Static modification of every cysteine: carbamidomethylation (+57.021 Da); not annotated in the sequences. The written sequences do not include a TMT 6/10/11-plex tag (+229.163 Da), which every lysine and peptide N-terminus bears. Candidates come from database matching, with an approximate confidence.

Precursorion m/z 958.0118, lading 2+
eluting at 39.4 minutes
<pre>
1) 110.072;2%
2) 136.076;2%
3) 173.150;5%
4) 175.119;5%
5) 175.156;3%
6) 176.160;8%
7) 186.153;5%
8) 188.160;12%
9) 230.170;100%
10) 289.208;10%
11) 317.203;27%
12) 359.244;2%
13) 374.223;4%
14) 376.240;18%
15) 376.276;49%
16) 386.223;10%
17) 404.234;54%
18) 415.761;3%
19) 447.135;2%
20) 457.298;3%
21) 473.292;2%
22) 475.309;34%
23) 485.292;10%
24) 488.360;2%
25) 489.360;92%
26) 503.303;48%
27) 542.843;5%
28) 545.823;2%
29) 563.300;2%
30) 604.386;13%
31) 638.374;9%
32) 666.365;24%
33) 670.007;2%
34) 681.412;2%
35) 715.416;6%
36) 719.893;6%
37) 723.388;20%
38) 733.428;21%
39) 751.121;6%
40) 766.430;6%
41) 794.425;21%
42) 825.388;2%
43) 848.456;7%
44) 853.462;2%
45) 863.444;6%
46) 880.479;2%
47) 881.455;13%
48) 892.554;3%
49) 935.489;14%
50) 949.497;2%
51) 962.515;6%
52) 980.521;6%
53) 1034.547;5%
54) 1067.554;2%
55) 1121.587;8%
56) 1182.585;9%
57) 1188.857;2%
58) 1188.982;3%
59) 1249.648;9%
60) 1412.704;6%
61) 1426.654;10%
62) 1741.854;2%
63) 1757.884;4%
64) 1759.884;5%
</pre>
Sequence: SSVYGASVSDEDLK
Confidence: confident, 99%
Theoretical neutral mass: 1913.9988 Da
Precursor mass error: +5.4 ppm
Intensity explained: 86%
Bond coverage: 13 of 13
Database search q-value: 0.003
Taxon: Mus musculus
Neutral mass: 1914.009 Da
Termini: one end was not made by the enzyme
Residues the ladder does not order: none
Annotation:
136.076: immonium Y
230.170: whole tag
289.208: a1
317.203: b1
376.240: a2
376.276: y1
386.223: b2-H2O
404.234: b2
447.135: internal SDED
475.309: a3
485.292: b3-H2O
489.360: y2
503.303: b3
604.386: y3
638.374: a4
666.365: b4
715.416: y4-H2O
723.388: b5
733.428: y4
766.430: a6
794.425: b6
848.456: y5
853.462: a7
863.444: b7-H2O
881.455: b7
935.489: y6
949.497: precursor-NH3 2+
962.515: b8-H2O
980.521: b8
1067.554: b9
1121.587: y8
1182.585: b10
1249.648: y10
1412.704: y11
1426.654: b12

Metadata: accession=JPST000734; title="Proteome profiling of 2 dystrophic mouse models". Organism of origin: Mus musculus. Recorded for this sample: strain: C57BL/6 background; material: tibialis anterior muscle; health: mixed: healthy and Duchenne muscular dystrophy models; time: 80 weeks of age; multiplexed genotypes: wild type, mdx, mdx52 (3 mice each); fraction: IEF fraction 25. Peptides were generated by digestion with trypsin. The measurements used Q Exactive as the mass spectrometer and HCD for fragmentation.